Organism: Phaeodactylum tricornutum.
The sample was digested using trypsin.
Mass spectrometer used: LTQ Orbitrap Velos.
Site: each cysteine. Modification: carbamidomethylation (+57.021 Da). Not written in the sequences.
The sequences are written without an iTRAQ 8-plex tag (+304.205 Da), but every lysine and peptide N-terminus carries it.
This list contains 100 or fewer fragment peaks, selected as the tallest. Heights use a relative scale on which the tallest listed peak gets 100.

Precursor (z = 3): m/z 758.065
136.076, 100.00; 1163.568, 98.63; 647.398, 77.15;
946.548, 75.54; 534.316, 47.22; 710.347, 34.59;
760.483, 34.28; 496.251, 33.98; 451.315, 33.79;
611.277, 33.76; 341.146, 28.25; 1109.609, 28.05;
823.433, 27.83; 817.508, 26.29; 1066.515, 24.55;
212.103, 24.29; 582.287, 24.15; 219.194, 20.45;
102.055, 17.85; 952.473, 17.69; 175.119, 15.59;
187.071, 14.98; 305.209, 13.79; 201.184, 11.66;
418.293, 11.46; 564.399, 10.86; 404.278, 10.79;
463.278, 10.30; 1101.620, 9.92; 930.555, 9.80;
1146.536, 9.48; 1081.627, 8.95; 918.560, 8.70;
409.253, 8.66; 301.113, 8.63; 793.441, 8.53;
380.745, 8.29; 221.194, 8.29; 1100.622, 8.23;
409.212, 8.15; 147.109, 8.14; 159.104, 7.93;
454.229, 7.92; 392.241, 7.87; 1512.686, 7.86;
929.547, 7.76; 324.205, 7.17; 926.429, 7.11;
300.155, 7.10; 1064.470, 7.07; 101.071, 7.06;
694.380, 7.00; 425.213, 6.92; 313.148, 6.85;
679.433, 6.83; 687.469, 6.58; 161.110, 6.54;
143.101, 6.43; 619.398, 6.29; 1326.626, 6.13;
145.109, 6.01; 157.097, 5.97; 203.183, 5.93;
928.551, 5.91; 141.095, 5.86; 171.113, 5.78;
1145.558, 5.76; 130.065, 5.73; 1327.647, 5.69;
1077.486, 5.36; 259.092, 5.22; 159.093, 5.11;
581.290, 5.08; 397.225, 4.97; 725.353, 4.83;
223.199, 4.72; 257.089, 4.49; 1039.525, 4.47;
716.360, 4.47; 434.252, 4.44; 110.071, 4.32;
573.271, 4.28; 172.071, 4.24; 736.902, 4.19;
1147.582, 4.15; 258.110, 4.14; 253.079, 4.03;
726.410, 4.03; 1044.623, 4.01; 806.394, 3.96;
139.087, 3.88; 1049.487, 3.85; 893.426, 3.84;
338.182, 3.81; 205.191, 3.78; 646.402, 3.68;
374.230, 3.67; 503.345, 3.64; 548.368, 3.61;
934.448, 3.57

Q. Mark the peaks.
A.
y1 +R 175.119
y2 +Y 338.182
y3 +S 425.213
y4 +A 496.251
y5 +D 611.277
y6 +V 710.347
y7 +L 823.433
y8 +E 952.473
y9 +N 1066.515
y10 +P 1163.568
y10^2 582.287
y11 +Y 1326.626
y13 +GE 1512.686
b1 +S 392.241
b2 +A 463.278
b3 +A 534.316
b4 +L 647.398
b5 +L 760.483
b6 +G 817.508
b7 +E 946.548
b8 +Y 1109.609
y7-NH3 806.394
y8-H2O 934.448
y9-NH3 1049.487
y10-H2O 1145.558
y10-NH3 1146.536
b7-H2O 928.551
a7 918.560
internal LG 171.113
internal GE 187.071
internal PN 212.103
internal LGE 300.155
internal PNE 341.146
internal PNEL 454.229
imm(E) 102.055
imm(Y) 136.076

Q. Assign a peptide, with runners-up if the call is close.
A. SAALLGEYPNELVDASYR - 0.99

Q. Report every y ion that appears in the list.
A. y1, y2, y3, y4, y5, y6, y7, y8, y9, y10, y11 and y13.

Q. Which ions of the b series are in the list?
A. b1, b2, b3, b4, b5, b6, b7 and b8.

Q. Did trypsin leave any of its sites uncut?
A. Missed cleavages: none.